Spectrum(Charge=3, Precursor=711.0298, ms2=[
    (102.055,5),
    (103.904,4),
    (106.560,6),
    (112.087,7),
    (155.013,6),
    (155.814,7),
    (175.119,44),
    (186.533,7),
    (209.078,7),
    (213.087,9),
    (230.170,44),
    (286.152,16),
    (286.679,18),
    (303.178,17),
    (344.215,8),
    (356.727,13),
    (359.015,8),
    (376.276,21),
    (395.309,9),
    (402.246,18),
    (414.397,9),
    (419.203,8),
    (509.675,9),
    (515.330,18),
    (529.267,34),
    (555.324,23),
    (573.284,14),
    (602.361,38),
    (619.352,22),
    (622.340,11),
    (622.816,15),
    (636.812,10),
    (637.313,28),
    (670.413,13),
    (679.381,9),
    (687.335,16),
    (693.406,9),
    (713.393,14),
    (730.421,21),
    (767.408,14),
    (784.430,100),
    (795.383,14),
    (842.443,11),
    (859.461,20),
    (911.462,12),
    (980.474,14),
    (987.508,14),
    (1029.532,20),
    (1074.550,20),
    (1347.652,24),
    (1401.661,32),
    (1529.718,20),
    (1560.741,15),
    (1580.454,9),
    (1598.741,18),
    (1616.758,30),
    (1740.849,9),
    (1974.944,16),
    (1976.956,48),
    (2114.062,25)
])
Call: [TMT6plex]-WRPDSGESQEQSLVQR [firm]
Mods: a TMT 6/10/11-plex tag on the N-terminus
Elemental formula: C87[13C]4H144N27[15N]O31
Error: +0.9 ppm
Fragment assignments:
m/z 175.119: y_1 +R
m/z 303.178: y_2 +Q
m/z 402.246: y_3 +V
m/z 515.330: y_4 +L
m/z 602.361: y_5 +S
m/z 730.421: y_6 +Q
m/z 859.461: y_7 +E
m/z 1074.550: y_9 +SQ
m/z 1347.652: y_12 +SGE
m/z 286.679: b_2++ +[TMT6plex]-WR
m/z 784.430: b_4 +PD
m/z 529.267: b_7++ +SGE
m/z 636.812: b_9++ +SQ
m/z 1401.661: b_10 +E
m/z 1529.718: b_11 +Q
m/z 1616.758: b_12 +S
m/z 286.152: y_2-NH3
m/z 713.393: y_6-NH3
m/z 842.443: y_7-NH3
m/z 555.324: b_2-NH3
m/z 767.408: b_4-NH3
m/z 911.462: b_6-NH3
m/z 1598.741: b_12-H2O
m/z 213.087: internal PD
m/z 102.055: immonium E
m/z 112.087: immonium R-NH3
m/z 230.170: cleaved tag

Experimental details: Sample source (organism): Canis lupus familiaris. The sample: strain: MDCK-II. The peptides result from digestion with trypsin. Spectra from Orbitrap Fusion Lumos.